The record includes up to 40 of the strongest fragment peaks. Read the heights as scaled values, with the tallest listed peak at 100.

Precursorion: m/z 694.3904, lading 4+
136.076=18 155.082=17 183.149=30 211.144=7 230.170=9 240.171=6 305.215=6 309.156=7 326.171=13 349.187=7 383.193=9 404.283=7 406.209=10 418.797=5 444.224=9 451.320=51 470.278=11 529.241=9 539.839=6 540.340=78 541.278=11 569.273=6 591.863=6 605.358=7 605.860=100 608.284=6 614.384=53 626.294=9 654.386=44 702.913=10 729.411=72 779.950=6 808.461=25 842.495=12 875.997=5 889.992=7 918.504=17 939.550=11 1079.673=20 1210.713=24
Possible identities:
- [+304.2071]-VK[+304.2071]QDMPPPGGYGPIDYK[+304.2071]: 99%
Mods: a TMTpro tag on the N-terminus, a TMTpro tag on K2 and a TMTpro tag on K17; Elemental formula: C109[13C]21H203N23[15N]6O34S; Monoisotopic mass: 2773.5295 Da; Precursor error: +1.1 ppm; Matched intensity: 91%; Backbone bonds with an ion: 14 of 16; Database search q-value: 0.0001; Protein: NADH dehydrogenase [ubiquinone] 1 alpha subcomplex subunit 13 (Ndufa13, Q9ERS2); Position in protein: 6-22; Protein's organism: Mus musculus; Order not fixed by the main ion series: Q3-D4, P8-G9
Annotated peaks:
136.076=18(Imm-Y) 155.082=17(internal-PG) 183.149=30(internal-PI-CO) 211.144=7(internal-PI) 230.170=9(?) 240.171=6(?) 305.215=6(whole tag) 309.156=7(internal-PPGG) 326.171=13(internal-PID) 349.187=7(internal-PPPG) 383.193=9(internal-GPID) 404.283=7(b1) 406.209=10(internal-PPPGG) 418.797=5(b2²⁺) 444.224=9(?) 451.320=51(y1) 470.278=11(y5²⁺) 529.241=9(internal-PPGGYG) 539.839=6(?) 540.340=78(b4²⁺) 541.278=11(?) 569.273=6(internal-PPPGGY) 591.863=6(?) 605.358=7(?) 605.860=100(b5²⁺) 608.284=6(?) 614.384=53(y2) 626.294=9(?) 654.386=44(b6²⁺) 702.913=10(b7²⁺) 729.411=72(y3) 779.950=6(b9²⁺) 808.461=25(b10²⁺) 842.495=12(y4) 875.997=5(?) 889.992=7(b11²⁺) 918.504=17(b12²⁺) 939.550=11(y5) 1079.673=20(b4) 1210.713=24(b5)

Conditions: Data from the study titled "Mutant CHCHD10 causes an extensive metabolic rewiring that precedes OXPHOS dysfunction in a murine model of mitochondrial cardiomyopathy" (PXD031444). Sample: Mus musculus. Sample details: material: heart. Proteolysis was carried out with trypsin. Fragmentation by HCD; spectra measured on Orbitrap Fusion Lumos.